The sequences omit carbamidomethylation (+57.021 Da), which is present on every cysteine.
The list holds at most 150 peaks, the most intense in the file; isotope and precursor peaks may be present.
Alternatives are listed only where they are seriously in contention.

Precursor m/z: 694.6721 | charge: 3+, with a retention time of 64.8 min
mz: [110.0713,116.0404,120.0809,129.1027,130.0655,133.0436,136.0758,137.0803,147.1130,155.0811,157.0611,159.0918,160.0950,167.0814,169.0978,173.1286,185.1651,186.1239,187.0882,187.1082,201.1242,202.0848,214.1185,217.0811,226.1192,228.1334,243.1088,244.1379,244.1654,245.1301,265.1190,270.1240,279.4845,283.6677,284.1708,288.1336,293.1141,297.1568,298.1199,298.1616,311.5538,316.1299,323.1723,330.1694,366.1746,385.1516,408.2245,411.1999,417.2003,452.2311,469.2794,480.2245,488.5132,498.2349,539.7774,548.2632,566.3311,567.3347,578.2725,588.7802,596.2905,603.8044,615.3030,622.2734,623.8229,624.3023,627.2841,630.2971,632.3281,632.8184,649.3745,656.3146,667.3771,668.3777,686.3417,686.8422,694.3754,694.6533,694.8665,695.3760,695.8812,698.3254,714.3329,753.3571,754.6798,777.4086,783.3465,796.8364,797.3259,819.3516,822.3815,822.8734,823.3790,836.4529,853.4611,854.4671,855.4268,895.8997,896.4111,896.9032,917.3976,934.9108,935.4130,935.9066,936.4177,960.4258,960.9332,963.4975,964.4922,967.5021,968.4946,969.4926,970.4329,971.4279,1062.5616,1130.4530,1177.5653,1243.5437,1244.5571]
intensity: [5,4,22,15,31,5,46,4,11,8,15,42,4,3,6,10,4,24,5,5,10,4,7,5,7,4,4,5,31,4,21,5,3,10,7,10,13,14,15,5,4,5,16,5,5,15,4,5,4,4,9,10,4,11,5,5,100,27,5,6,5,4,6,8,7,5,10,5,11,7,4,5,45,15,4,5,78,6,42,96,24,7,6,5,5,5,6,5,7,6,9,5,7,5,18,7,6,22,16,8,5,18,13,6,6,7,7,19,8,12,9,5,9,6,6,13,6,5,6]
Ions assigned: y1-H2O (129.10), y1 (147.11), imm. W (159.09), imm. W isotope (160.10), y2 (244.17), y5++ (283.67), y5++ isotope (284.17), a2 (288.13), int. PAQ (297.16), b2-H2O (298.12), int. PAQ isotope (298.16), b2 (316.13), int. PPQ (323.17), b3-H2O (385.15), int. PAQN (411.20), int. SLES (417.20), y4 (469.28), b4-H2O (498.23), y5 (566.33), y5 isotope (567.33), b5-H2O (627.28), y11++ (632.33), y6-H2O (649.37), y6 (667.38), y6 isotope (668.38), int. PAQNWT (698.33), b7 (819.35), y7 (853.46), y7 isotope (854.47), y8 (967.50)
Hits:
#1 EWSLESSPAQNWTPPQPK | 99%
Mods: none
Formula: C94H136N24O30
Calculated monoisotopic mass: 2080.9854 Da
Mass error: +4.3 ppm
Bonds covered: 9 of 17
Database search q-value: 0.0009
Measured neutral mass: 2080.994 Da
Stretches of unproven order: E1-W2, S3-S7, P8-Q10, P15-Q16

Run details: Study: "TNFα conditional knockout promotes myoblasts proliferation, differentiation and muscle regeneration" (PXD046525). Sample source (organism): Mus musculus. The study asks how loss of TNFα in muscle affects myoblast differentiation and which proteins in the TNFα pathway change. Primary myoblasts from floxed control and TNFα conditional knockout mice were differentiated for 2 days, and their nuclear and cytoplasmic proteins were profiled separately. Experimental condition: material: primary myoblasts; genotype: floxed control (Tnf flox); time: 2 days differentiation; extract: cytoplasmic protein fraction. Proteins were cut into peptides with trypsin. Peptides were fragmented with HCD and the spectra were recorded on Orbitrap Exploris 480.